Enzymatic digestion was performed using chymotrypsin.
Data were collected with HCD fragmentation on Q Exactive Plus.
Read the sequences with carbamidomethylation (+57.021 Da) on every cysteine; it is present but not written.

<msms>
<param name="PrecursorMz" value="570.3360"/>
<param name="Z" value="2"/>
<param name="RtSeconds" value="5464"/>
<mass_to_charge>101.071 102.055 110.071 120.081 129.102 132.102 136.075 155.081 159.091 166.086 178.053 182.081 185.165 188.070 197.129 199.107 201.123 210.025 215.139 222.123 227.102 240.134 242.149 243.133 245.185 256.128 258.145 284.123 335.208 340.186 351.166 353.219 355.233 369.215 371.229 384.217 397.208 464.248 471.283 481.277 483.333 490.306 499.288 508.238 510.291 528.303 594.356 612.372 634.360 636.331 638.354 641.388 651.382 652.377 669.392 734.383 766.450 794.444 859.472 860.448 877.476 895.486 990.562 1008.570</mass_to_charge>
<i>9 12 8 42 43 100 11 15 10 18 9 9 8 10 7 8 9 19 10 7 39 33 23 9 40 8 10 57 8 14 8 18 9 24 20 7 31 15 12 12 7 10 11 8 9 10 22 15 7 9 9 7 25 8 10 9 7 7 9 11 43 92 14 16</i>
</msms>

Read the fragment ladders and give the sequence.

Since the precursor at m/z 570.3360 has charge 2+, its neutral mass is 1138.657 Da.

y ladder as read from the C-terminus, with water plus a proton (19.018) as the base:
y1 132.102: +113.084 = L/I
y2 245.185: +113.083 = L/I
y4 471.283: +226.098 = possibly E + P (order not shown)
y5 528.303: +57.020 = G
y6 641.388: +113.085 = L/I
Subtract the last y ion from the whole peptide (MH+): 498.28 = an unread stretch

Reading the b ions from the N-terminus, with a proton (1.007) as the start:
b2 258.145: +257.138 = possibly E + K, or R + T (order not shown)
b3 371.229: +113.084 = L/I
b4 499.288: +128.059 = Q
b5 612.372: +113.084 = L/I
b6 669.392: +57.020 = G
b7 766.450: +97.058 = P
b8 895.486: +129.036 = E
b9 1008.570: +113.084 = L/I
(MH+ - H2O) less the final b ion: 113.08 = L/I

From these steps alone: [257.138 Da]LQLGPELL. Read L as L or I.

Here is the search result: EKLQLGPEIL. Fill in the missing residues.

EK accounts for the 257.138 gap (calc. 257.138).
Calculated mass 1138.660 Da; observed 1138.657 Da.

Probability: 99%
What each peak is: 132.102: y1, 895.486: b8, 284.123: int GPE, 877.476: b8-18, 245.185: y2, 227.102: int PE, 240.134: b2-18, 397.208: int LGPE, 651.382: b6-18, 242.149: int LQ, 594.356: b5-18, 371.229: b3, 353.219: b3-18, 1008.570: b9, 155.081: int GP, 612.372: b5, 340.186: int PEI, 990.562: b9-18, 471.283: y4, 102.055: a1, 481.277: b4-18, 499.288: b4, 215.139: int EI-28, 669.392: b6, 258.145: b2, 528.303: y5, 243.133: int EI, 101.071: Imm-Q, 510.291: y5-18, 355.233: int LQL, 199.107: int PE-28, 641.388: y6, 766.450: b7